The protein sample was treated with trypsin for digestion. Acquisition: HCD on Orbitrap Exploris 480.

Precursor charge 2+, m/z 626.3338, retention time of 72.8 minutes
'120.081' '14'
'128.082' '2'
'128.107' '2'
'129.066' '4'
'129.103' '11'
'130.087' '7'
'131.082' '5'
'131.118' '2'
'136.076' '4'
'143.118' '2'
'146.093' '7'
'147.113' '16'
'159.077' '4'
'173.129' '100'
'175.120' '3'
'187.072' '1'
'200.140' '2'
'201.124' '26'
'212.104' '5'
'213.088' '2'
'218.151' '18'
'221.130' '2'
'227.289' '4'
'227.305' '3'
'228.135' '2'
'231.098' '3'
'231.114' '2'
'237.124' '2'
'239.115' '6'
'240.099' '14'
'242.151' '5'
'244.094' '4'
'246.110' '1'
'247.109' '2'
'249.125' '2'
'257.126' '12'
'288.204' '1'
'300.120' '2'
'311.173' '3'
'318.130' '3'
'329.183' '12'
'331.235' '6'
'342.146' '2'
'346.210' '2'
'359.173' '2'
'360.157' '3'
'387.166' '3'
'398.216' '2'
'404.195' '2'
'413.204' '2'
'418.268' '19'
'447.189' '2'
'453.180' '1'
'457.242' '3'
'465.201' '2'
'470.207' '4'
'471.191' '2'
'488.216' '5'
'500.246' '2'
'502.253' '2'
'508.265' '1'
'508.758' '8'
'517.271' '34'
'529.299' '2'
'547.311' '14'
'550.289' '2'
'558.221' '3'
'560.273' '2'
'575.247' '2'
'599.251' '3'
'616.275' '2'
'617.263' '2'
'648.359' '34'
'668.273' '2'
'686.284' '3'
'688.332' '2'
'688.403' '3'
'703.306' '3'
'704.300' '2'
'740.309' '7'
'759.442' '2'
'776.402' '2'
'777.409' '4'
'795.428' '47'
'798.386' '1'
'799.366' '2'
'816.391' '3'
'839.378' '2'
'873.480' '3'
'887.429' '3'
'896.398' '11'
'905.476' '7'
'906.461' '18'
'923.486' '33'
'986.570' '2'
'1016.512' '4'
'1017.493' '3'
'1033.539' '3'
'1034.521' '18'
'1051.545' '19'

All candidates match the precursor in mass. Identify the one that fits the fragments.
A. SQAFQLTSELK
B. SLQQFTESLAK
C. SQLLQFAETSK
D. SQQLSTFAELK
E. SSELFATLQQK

Select B (SLQQFTESLAK).

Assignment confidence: 0.99
Ions assigned: [(173.13, "a2"), (795.43, "y7"), (517.27, "y9-H2O 2+"), (648.36, "y6"), (923.49, "y8"), (201.12, "b2"), (418.27, "y4"), (1051.55, "y9"), (1034.52, "b9"), (218.15, "y2"), (906.46, "y8-NH3"), (147.11, "y1"), (547.31, "y5"), (120.08, "Imm-F"), (257.13, "int(QQ)"), (329.18, "b3"), (129.10, "y1-H2O"), (130.09, "y1-NH3"), (905.48, "y8-H2O"), (331.24, "y3"), (242.15, "int(LQ)"), (1016.51, "b9-H2O"), (1017.49, "b9-NH3"), (457.24, "b4"), (816.39, "b7-H2O"), (1033.54, "y9-H2O"), (318.13, "int(TES)"), (311.17, "b3-H2O"), (231.10, "int(TE)"), (398.22, "y7 2+"), (231.11, "int(FT-H2O)"), (529.30, "y5-H2O"), (200.14, "y2-H2O"), (300.12, "int(TES-H2O)"), (249.13, "int(FT)"), (221.13, "int(FT-CO)"), (465.20, "int(FTES)"), (404.20, "int(QQF)"), (213.09, "int(TE-H2O)"), (688.33, "b6-NH3")]